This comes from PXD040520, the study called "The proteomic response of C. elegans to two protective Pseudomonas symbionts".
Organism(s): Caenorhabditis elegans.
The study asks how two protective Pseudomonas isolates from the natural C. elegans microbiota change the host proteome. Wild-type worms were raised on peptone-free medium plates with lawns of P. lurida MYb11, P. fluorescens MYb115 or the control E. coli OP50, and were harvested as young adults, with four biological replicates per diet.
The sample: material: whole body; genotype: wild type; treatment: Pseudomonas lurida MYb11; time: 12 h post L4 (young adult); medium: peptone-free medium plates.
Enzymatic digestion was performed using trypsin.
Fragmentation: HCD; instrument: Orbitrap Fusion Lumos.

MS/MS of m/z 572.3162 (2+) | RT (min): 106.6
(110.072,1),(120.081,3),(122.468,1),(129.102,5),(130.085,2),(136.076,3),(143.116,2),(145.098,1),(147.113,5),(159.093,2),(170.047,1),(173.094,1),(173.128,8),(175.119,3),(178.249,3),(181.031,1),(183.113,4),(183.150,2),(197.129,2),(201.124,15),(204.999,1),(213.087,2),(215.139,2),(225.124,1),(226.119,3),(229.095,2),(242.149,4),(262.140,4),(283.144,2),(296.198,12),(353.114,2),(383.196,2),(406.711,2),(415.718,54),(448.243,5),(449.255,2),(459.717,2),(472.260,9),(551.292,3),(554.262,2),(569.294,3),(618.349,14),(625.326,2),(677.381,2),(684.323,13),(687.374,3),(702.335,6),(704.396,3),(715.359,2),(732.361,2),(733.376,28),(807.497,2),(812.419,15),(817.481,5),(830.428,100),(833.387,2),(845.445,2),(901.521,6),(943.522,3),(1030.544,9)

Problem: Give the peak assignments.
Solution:
- 147.113: y1
- 262.140: y2
- 448.243: y4
- 618.349: y6
- 733.376: y7
- 830.428: y8
- 415.718: y8(2+)
- 943.522: y9
- 472.260: y9(2+)
- 1030.544: y10
- 201.124: b2
- 129.102: y1-H2O
- 130.085: y1-NH3
- 715.359: y7-H2O
- 812.419: y8-H2O
- 406.711: y8-H2O(2+)
- 183.113: b2-H2O
- 296.198: b3-H2O
- 173.128: a2
- 213.087: int PN[Deamidated]
- 383.196: int LPN[Deamidated]G
- 569.294: int PN[Deamidated]GLSV

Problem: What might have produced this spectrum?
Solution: LSLPN[Deamidated]GLSVDK (near certain)